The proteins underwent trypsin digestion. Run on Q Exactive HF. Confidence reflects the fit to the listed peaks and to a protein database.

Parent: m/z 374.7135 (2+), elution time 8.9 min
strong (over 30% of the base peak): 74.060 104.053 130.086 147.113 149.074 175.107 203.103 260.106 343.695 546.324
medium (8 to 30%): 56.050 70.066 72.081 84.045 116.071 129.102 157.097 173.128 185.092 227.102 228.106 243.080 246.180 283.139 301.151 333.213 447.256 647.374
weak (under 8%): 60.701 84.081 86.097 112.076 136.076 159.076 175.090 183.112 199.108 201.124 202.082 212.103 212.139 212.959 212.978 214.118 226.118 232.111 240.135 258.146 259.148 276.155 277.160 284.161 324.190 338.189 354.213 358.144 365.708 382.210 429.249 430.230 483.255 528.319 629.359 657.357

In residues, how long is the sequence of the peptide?
Length: 7 residues.

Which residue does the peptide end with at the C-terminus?
Lysine (K)

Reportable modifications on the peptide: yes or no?
Nope.

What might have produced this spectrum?
1. TTVNSVK (99%)

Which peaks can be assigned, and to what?
74.060 = a1, 546.324 = y5, 175.107 = a2, 130.086 = y1-NH3, 147.113 = y1, 203.103 = b2, 447.256 = y4, 72.081 = imm. V, 647.374 = y6, 129.102 = y1-H2O, 185.092 = b2-H2O, 301.151 = int. VNS, 333.213 = y3, 173.128 = int. TV-CO, 246.180 = y2, 283.139 = int. VNS-H2O, 84.081 = imm. K-NH3, 201.124 = int. TV, 214.118 = int. VN, 430.230 = y4-NH3, 324.190 = y6^2, 284.161 = b3-H2O, 365.708 = precursor-H2O^2, 429.249 = y4-H2O, 183.112 = int. TV-H2O, 528.319 = y5-H2O, 629.359 = y6-H2O, 202.082 = int. NS